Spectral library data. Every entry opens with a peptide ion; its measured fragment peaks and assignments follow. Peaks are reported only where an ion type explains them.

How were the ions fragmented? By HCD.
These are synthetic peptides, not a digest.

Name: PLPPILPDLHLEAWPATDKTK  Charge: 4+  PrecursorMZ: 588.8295
159.092   2 (imm(W))
183.149   11 (a2+)
211.144   13 (b2+)
308.196   1 (b3+)
371.708   1 (y7-H2O++)
380.713   10 (y7++)
503.940   8 (y13+++)
518.336   2 (b5+)
536.296   77 (y19++++)
536.545   100 (y19++++ isotope)
574.636   2 (y15+++)
584.325   2 (precursor-H2O++++)
584.577   2 (precursor-NH3++++)
592.330   5 (y5+)
630.333   1 (y11++)
633.360   4 (internal PPILPD)
663.366   3 (y6+)
682.374   6 (y18+++)
703.904   3 (b13++)
714.725   47 (y19+++)
755.408   2 (y13++)
760.420   6 (y7+)
796.946   3 (b14++)
861.448   3 (y15++)
Reliability: almost certain, 99%

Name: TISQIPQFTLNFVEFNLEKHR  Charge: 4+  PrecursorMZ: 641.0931
120.081   23 (imm(F))
175.119   7 (y1+)
187.144   100 (a2+)
198.123   4 (internal PQ-CO)
215.139   43 (b2+)
216.098   57 (internal SQ)
226.118   25 (internal PQ)
312.177   8 (y2+)
329.182   24 (internal ISQ)
373.187   7 (internal PQF)
412.219   14 (b4-H2O+)
430.229   20 (b4+)
440.273   5 (y3+)
472.259   5 (y7++)
474.235   7 (internal PQFT)
515.317   7 (a5+)
525.302   15 (b5-H2O+)
536.780   10 (y8++)
543.314   38 (b5+)
569.313   6 (y4+)
586.314   27 (y9++)
598.650   4 (y14+++)
659.849   31 (y10++)
673.686   86 (y16+++)
701.361   9 (internal PQFTLN)
708.356   10 (y11-NH3++)
711.382   10 (y17+++)
716.870   80 (y11++)
768.425   14 (b7+)
773.412   48 (y12++)
796.440   4 (y6+)
815.423   5 (y13-NH3++)
823.936   54 (y13++)
888.958   9 (y14-NH3++)
897.470   71 (y14++)
915.497   6 (b8+)
943.512   6 (y7+)
952.986   6 (y15-NH3++)
961.500   12 (y15++)
998.528   6 (b9-H2O+)
1001.018   14 (y16-H2O++)
1001.520   24 (y16-NH3++)
1010.025   73 (y16++)
1016.540   4 (b9+)
1066.569   7 (y17++)
1072.555   8 (y8+)
1171.623   4 (y9+)
Reliability: almost certain, 99%

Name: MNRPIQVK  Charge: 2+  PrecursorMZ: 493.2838
129.102   55 (y1-H2O+)
130.086   18 (y1-NH3+)
147.113   69 (y1+)
228.170   6 (y2-H2O+)
246.090   5 (b2+)
246.181   41 (y2+)
356.228   6 (y3-H2O+)
357.212   5 (y3-NH3+)
362.183   7 (b6-NH3++)
370.697   54 (b6++)
374.240   8 (y3+)
402.191   24 (b3+)
420.232   22 (b7++)
427.764   6 (y7++)
484.279   5 (precursor-H2O++)
484.772   57 (precursor-NH3++)
584.376   26 (y5+)
612.327   25 (b5+)
712.387   3 (a6+)
740.387   100 (b6+)
740.471   4 (y6+)
811.461   24 (a7+)
837.491   5 (y7-NH3+)
839.455   98 (b7+)
854.520   8 (y7+)
Reliability: almost certain, 99%

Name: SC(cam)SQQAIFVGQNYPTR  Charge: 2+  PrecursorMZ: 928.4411
248.069   5 (b2+)
373.218   26 (y3+)
463.160   8 (b4+)
536.282   12 (y4+)
591.220   13 (b5+)
644.245   8 (b6-H2O+)
650.324   12 (y5+)
662.251   22 (b6+)
757.329   12 (b7-H2O+)
758.314   6 (b7-NH3+)
761.396   7 (y13++)
775.339   40 (b7+)
778.374   7 (y6+)
835.404   70 (y7+)
919.432   23 (precursor-H2O++)
922.407   16 (b8+)
934.469   34 (y8+)
1021.473   29 (b9+)
1081.540   100 (y9+)
1194.627   46 (y10+)
1206.547   5 (b11+)
1265.662   20 (y11+)
1320.597   7 (b12+)
1393.715   21 (y12+)
1483.655   13 (b13+)
Reliability: almost certain, 99%